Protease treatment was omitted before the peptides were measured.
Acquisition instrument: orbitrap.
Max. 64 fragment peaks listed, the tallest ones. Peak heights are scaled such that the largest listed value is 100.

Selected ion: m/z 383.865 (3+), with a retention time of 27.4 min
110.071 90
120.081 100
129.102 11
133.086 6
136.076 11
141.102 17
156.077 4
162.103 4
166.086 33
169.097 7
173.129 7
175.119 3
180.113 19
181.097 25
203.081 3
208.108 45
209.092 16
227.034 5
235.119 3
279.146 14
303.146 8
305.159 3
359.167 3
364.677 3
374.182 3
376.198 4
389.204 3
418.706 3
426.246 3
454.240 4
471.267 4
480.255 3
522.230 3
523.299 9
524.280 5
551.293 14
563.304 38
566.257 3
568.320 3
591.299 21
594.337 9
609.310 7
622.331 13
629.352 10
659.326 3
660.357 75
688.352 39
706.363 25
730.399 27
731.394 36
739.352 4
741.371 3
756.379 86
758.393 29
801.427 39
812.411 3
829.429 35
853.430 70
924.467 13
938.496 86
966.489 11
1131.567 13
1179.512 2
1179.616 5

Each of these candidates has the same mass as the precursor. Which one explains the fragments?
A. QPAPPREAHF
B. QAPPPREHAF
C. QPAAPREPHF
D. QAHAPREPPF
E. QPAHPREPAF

(A)
The counts of b and y ions that match are 7 for A, 5 for B, 4 for C, 1 for D and 3 for E.

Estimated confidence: 99%
Peak labels: immonium F = 120.081 | immonium H = 110.071 | y6 = 756.379 | y7 = 853.430 | b2-H2O = 208.108 | int. PPREAH = 688.352 | b8-H2O = 829.429 | y1 = 166.086 | b7-H2O = 758.393 | int. PREAH = 591.299 | int. PA-CO = 141.102 | b2-NH3 = 209.092 | int. PPREA = 551.293 | b3-H2O = 279.146 | y8 = 924.467 | b9-H2O = 966.489 | b6-H2O = 629.352 | y2 = 303.146 | int. PA = 169.097 | int. PREA = 454.240 | y6-NH3 = 739.352 | b4-H2O = 376.198 | y7-NH3^2+ = 418.706 | y5 = 659.326 | y3 = 374.182 | int. PPRE = 480.255